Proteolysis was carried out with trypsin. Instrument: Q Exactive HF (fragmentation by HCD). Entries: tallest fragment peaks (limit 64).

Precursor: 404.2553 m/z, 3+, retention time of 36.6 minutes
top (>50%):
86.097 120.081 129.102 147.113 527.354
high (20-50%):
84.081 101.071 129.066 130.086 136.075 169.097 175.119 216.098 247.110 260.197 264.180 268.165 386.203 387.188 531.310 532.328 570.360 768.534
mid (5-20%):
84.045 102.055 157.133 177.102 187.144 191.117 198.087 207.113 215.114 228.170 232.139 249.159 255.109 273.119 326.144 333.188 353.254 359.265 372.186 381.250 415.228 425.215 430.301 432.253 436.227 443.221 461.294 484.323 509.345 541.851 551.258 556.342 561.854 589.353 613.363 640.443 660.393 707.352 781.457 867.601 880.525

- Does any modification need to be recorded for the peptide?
  None.

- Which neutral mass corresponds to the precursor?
  The neutral mass is 1209.744 Da, from (m/z − 1.00728) × 3.

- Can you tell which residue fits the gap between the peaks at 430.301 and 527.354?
  The residue mass of proline (P) is 97.053, which matches the gap of 97.053.

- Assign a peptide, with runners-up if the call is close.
  AGSQVKIPAVIK - high, 99%

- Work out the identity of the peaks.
  147.113 -> y1+, 260.197 -> y2+, 359.265 -> y3+, 430.301 -> y4+, 527.354 -> y5+, 264.180 -> y5++, 640.443 -> y6+, 768.534 -> y7+, 867.601 -> y8+, 541.851 -> y10++, 570.360 -> y11++, 129.066 -> b2+, 216.098 -> b3+, 443.221 -> b5+, 781.457 -> b8+, 129.102 -> y1-H2O+, 130.086 -> y1-NH3+, 198.087 -> b3-H2O+, 326.144 -> b4-H2O+, 425.215 -> b5-H2O+, 101.071 -> a2+, 415.228 -> a5+, 169.097 -> internal-PA, 228.170 -> internal-VK, 255.109 -> internal-GSQ-H2O, 268.165 -> internal-PAV, 273.119 -> internal-GSQ, 372.186 -> internal-GSQV, 381.250 -> internal-IPAV, 84.045 -> Imm-Q-NH3, 84.081 -> Imm-K-NH3, 86.097 -> Imm-L/I

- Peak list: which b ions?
  b2, b3, b5 and b8.

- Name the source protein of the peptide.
  Titin (Ttn, A2ASS6), residues 17613 to 17624.

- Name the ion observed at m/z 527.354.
  m/z 527.354 = y5+; the last 5 residues (PAVIK), charge 1+.

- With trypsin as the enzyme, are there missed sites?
  1 left uncut: after K6.